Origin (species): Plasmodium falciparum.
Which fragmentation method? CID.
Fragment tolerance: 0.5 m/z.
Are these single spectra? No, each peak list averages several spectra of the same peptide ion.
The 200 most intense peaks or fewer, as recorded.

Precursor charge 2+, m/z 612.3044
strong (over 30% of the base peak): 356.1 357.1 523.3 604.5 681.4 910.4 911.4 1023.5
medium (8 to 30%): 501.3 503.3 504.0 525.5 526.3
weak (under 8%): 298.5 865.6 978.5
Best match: ISIDNASYNAR - 99%
Molecular formula: C51H82N16O19 | Matched intensity: 58% | Backbone bonds with an ion: 5 of 10
Annotation: 523.3 (y4) | 681.4 (y6 +AS) | 910.4 (y8 +DN) | 1023.5 (y9 +I) | 978.5 (b9) | 503.3 (y9-H2O^2) | 526.3 (b5-NH3) | 911.4 (y8 isotope)